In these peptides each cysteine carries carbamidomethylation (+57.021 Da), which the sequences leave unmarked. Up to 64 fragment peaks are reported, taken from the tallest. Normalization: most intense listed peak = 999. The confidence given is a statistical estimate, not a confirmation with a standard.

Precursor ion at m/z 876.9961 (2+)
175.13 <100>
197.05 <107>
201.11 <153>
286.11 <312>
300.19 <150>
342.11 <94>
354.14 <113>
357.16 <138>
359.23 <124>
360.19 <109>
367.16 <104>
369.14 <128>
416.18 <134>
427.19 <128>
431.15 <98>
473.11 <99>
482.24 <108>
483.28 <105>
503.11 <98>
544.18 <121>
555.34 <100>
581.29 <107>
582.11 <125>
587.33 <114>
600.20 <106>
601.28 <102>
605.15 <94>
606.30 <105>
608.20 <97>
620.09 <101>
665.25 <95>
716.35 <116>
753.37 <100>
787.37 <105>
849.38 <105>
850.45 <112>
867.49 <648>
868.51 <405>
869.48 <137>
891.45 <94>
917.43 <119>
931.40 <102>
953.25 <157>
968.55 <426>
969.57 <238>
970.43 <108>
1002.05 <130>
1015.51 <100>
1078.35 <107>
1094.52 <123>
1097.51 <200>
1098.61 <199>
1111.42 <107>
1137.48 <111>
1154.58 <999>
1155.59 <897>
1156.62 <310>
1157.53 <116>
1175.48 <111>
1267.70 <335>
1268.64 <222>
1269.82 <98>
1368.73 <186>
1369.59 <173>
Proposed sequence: GDIVTIGETPLALIQGR (confidence 99%)
Mods: none | Formula: C77H133N21O25 | Matched intensity: 50% | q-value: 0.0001 | From protein: F420-0:Gamma-glutamyl ligase (Tery_4381, Q10WK3) | Location: 214-230 | Protein's organism: Trichodesmium erythraeum | Neutral mass: 1751.978 Da
Annotated peaks:
175.13 → y1
286.11 → b3
342.11 → y3-H2O
357.16 → a4
360.19 → y3
367.16 → b4-H2O
473.11 → y4
581.29 → b6-H2O
753.37 → y7-NH3
850.45 → y8-NH3
867.49 → y8
968.55 → y9
969.57 → y9 isotope
1097.51 → y10
1154.58 → y11
1155.59 → y11 isotope
1267.70 → y12
1268.64 → y12 isotope
1368.73 → y13
1369.59 → y13 isotope

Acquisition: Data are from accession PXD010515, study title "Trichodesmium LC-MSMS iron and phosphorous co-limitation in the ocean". Taxonomy: Trichodesmium erythraeum IMS101. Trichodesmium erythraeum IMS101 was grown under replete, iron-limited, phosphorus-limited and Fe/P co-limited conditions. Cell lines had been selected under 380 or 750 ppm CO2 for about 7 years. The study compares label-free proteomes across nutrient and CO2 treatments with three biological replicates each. Sample conditions: strain: IMS101. Proteins were proteolysed with trypsin. Instrument = Orbitrap Fusion. Fragment masses are of low resolution, good to about 0.5 m/z.